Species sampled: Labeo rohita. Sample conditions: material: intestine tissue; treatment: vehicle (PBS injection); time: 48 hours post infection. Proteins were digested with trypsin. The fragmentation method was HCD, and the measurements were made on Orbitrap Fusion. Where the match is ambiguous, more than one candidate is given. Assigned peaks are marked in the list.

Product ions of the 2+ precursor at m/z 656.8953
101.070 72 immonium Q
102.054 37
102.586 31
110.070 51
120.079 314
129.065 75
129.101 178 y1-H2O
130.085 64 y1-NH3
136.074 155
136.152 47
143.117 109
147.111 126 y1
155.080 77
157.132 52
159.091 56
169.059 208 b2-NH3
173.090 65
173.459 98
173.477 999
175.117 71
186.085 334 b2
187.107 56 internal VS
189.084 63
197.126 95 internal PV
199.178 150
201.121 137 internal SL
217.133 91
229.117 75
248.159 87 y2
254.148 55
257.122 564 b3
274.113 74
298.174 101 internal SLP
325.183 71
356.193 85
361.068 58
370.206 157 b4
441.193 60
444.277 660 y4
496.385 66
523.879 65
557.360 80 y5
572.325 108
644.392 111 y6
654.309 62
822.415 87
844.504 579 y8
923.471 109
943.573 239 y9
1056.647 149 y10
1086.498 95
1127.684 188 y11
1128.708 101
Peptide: GQALVSLSLPVTK
Probability: 99%
Molecular formula: C59H105N15O18 | Explained intensity: 53% | Cleavages seen: 9 of 12 | Taxon: Labeo rohita | Precursor neutral mass: 1311.776 Da | Order taken from the database: G1-Q2, S6-L7, P10-V11